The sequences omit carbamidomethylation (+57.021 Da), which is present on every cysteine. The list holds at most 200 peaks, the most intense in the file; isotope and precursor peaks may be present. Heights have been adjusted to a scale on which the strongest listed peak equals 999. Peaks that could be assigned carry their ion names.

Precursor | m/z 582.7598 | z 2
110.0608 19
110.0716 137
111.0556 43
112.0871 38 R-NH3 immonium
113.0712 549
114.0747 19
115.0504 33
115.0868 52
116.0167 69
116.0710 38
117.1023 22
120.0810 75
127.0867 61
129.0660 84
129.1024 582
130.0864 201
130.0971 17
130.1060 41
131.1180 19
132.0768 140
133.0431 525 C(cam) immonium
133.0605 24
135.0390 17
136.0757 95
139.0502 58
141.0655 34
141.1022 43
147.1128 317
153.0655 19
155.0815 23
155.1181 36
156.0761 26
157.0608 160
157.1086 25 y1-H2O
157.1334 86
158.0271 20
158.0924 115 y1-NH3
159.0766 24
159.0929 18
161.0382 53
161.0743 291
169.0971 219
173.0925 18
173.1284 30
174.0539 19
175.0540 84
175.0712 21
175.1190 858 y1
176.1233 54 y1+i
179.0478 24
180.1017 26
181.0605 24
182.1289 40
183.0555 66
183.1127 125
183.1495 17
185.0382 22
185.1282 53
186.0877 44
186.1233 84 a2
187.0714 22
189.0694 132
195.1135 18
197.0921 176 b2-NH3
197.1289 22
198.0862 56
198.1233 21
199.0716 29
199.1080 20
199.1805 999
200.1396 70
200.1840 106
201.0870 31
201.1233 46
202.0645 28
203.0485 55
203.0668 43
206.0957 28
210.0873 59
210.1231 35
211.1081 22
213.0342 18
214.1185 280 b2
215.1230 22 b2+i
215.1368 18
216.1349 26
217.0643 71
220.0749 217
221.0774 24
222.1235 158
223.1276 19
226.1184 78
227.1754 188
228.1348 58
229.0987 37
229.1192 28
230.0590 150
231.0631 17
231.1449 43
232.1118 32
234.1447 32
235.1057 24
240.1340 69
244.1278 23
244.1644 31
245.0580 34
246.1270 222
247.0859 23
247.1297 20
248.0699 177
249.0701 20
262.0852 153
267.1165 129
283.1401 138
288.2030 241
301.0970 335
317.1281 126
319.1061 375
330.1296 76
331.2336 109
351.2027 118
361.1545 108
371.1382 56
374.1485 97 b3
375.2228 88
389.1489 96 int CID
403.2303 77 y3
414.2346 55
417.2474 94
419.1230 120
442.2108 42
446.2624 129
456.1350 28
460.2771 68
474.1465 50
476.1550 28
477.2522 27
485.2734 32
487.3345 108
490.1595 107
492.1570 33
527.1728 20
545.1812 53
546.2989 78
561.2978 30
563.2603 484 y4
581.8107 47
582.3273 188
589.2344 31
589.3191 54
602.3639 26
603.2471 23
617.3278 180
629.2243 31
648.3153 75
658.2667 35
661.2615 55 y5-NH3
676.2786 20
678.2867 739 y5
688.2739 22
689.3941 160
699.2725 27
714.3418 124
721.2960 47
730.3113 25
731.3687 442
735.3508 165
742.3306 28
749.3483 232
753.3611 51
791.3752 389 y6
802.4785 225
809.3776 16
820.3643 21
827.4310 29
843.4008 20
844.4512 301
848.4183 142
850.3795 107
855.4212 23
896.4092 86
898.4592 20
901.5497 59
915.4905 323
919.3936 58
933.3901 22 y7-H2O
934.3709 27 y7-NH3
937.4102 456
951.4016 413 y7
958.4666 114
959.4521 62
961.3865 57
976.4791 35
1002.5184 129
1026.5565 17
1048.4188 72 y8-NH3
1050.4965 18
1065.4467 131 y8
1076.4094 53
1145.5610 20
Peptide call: VNCIDCLDR, confident
Mods: only the fixed ones
Formula: C45H77N15O17S2
Calculated mass: 1163.5063 Da
Error: -1.1 ppm
Explained intensity: 23%
Cleavages seen: 7 of 8
Residues whose order the peaks leave open: L7-D8

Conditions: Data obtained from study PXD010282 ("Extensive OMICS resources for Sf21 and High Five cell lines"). Species in the dataset: Spodoptera frugiperda and Trichoplusia ni. Experimental condition: strain: Sf21; material: cells; extract: tryptic peptides, high pH reversed-phase prefractionated; method: MaxQuant Andromeda peak list, HCD FTMS. Digestion was done with trypsin. The peak lists were processed by MaxQuant, which moves fragments of known charge to their 1+ m/z.